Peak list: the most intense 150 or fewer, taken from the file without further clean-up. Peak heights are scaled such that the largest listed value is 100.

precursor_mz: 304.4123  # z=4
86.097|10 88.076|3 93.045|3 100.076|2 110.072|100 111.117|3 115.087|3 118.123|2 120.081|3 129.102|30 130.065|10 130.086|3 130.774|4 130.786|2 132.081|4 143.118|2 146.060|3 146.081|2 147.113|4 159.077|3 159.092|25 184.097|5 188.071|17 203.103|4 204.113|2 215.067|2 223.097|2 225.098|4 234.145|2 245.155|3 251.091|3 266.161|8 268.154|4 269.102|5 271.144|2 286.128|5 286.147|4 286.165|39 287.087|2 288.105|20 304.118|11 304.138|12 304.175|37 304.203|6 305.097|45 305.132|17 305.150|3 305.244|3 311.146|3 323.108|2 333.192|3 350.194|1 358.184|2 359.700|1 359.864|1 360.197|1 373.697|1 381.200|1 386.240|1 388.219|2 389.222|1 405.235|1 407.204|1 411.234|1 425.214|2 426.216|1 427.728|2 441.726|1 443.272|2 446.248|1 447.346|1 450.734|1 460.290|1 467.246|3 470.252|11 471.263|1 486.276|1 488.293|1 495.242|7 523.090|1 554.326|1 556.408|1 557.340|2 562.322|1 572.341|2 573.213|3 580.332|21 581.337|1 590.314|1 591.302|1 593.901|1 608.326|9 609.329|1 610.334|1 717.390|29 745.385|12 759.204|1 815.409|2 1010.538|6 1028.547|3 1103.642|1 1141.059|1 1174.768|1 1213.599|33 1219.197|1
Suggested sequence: HSRNLHHKW
Conf.: 99%
Mods: none | Elemental formula: C54H79N21O12 | Monoisotopic mass: 1213.6217 Da | Precursor error: -1.3 ppm | Backbone bonds with an ion: 8 of 8 | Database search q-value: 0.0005 | Protein: Phosphatidylinositol-3,5-bisphosphate 3-phosphatase MTMR3 (MTMR3, Q13615) | Protein positions: 985-993 | Order not fixed by the main ion series: none
Ions assigned:
86.097: immonium L/I
110.072: immonium H
159.092: immonium W
225.098: b(2)
333.192: y(2)
358.184: internal-SRN
359.864: y(8)+++
360.197: y(8)+++ iso1
381.200: b(3)
441.726: b(7)++
467.246: a(4)
470.252: y(3)
495.242: b(4)
580.332: a(5)
581.337: a(5) iso1
590.314: b(5)-H2O
591.302: b(5)-NH3
608.326: b(5)
609.329: b(5) iso1
610.334: b(5) iso2
717.390: a(6)
745.385: b(6)
1010.538: b(8)

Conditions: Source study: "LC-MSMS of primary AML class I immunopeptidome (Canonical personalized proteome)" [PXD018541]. The sample was sourced from Homo sapiens. Sample conditions: material: leukemic blasts; clinical group: acute myeloid leukemia; extract: MHC class I peptides. Digestion protocol: none (no protease). The spectra were recorded on Q Exactive HF.